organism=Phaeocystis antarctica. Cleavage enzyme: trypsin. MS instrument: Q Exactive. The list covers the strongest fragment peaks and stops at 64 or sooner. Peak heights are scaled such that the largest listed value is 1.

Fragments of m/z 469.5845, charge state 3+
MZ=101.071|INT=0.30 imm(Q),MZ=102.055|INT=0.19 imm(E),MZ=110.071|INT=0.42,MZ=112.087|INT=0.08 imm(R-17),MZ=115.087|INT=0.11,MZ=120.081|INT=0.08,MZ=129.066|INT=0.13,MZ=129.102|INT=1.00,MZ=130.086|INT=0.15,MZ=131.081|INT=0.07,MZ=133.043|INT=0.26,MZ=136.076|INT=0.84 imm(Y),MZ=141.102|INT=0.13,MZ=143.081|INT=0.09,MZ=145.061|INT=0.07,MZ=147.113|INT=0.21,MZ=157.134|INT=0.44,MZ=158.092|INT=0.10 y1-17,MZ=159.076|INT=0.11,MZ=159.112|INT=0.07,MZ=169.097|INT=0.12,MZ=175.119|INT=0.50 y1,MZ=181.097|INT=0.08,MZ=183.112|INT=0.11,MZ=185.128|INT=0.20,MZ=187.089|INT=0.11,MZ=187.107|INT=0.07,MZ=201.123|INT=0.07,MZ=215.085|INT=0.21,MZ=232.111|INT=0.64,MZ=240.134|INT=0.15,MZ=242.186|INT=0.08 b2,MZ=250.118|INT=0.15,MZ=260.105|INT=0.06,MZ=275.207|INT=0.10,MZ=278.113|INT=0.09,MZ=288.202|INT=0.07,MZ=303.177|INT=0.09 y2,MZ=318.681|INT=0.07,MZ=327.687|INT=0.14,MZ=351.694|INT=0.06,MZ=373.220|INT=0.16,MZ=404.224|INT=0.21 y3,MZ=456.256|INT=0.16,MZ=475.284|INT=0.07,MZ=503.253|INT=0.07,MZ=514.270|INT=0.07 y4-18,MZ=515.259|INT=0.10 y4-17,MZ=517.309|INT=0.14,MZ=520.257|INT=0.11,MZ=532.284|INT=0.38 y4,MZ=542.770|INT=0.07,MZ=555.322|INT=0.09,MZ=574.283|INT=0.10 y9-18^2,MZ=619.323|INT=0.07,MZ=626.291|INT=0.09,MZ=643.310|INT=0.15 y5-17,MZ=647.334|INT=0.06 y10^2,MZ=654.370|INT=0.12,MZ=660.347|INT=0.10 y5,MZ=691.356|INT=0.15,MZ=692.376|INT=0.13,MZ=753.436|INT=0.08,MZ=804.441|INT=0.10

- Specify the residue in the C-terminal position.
  Arginine [R].

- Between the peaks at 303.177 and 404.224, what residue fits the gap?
  A gap of 101.047 fits threonine (T), residue mass 101.048.

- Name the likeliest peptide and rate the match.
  {"LKEVNYQQTQR": "near certain, 99%"}